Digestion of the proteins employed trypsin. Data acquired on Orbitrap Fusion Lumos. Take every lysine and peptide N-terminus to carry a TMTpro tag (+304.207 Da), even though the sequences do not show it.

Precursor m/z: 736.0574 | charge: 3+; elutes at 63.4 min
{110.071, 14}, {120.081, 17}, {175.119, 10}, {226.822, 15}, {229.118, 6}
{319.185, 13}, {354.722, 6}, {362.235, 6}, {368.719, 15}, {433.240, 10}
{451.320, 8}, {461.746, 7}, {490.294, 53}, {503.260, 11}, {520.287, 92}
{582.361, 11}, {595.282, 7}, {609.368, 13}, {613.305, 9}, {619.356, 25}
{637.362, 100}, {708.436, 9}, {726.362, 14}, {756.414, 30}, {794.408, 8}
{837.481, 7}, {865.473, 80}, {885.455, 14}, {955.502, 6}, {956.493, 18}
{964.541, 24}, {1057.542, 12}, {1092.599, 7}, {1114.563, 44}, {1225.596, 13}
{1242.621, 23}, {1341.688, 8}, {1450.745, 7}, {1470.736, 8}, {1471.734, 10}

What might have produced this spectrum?
GQFVEVQGTAEHVPFTR (99%)

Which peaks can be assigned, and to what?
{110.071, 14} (immonium H), {120.081, 17} (immonium F), {175.119, 10} (y1), {226.822, 15} (?), {229.118, 6} (int(VE))
{319.185, 13} (?), {354.722, 6} (?), {362.235, 6} (b1), {368.719, 15} (?), {433.240, 10} (?)
{451.320, 8} (?), {461.746, 7} (?), {490.294, 53} (b2), {503.260, 11} (y4-17), {520.287, 92} (y4)
{582.361, 11} (?), {595.282, 7} (?), {609.368, 13} (a3), {613.305, 9} (y11-17^2), {619.356, 25} (y5)
{637.362, 100} (b3), {708.436, 9} (?), {726.362, 14} (?), {756.414, 30} (y6), {794.408, 8} (b12^2)
{837.481, 7} (a5), {865.473, 80} (b5), {885.455, 14} (y7), {955.502, 6} (?), {956.493, 18} (y8)
{964.541, 24} (b6), {1057.542, 12} (y9), {1092.599, 7} (b7), {1114.563, 44} (y10), {1225.596, 13} (y11-17)
{1242.621, 23} (y11), {1341.688, 8} (y12), {1450.745, 7} (b11), {1470.736, 8} (y13), {1471.734, 10} (y13 13C)

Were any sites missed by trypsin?
No missed sites.

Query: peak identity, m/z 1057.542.
The signal at m/z 1057.542 corresponds to y9, namely the last 9 residues (TAEHVPFTR), charge 1+.

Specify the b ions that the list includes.
b1, b2, b3, b5, b6, b7, b11 and b12.

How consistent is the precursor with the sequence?
The theoretical m/z is 736.0574, which gives an error of 0.0 ppm.